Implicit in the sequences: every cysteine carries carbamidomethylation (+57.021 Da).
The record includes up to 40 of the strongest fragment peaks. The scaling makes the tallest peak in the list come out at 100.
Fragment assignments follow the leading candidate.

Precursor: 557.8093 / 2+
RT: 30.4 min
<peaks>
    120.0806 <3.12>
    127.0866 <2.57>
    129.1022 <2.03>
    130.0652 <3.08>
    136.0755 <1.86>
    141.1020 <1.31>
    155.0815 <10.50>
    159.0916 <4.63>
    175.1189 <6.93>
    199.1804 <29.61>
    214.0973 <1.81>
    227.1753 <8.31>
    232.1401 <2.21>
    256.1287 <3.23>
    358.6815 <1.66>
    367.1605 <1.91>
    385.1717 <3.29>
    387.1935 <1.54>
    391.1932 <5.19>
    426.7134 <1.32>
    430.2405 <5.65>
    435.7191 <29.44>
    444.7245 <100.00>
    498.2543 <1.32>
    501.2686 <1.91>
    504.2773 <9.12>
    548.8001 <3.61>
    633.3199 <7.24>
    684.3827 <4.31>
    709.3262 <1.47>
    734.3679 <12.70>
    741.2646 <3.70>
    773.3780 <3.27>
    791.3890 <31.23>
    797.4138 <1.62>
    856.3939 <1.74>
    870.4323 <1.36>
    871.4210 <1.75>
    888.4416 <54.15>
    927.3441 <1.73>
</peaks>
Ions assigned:
175.1189 y1
391.1932 y3
504.2773 y4
633.3199 y5
734.3679 y6
791.3890 y7
888.4416 y8
444.7245 y8^2
501.2686 y9^2
227.1753 b2
358.6815 y6-18^2
773.3780 y7-18
387.1935 y7-18^2
870.4323 y8-18
871.4210 y8-17
435.7191 y8-18^2
199.1804 a2
548.8001 precursor-18^2
127.0866 int(PG-28)
155.0815 int(PG)
256.1287 int(PGT)
385.1717 int(PGTE)
498.2543 int(PGTEL)
Candidate: LLPGTELSER (confident)
Modified residues: none
Theoretical neutral mass: 1113.6030 Da
Mass error: +0.9 ppm
Share of listed intensity explained: 88%
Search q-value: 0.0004
Protein's organism: Streptomyces albidoflavus
Order not shown by the fragments: S8-E9

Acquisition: Proteolytic enzyme: trypsin. MS instrument: Orbitrap Exploris 480 | fragmentation: HCD.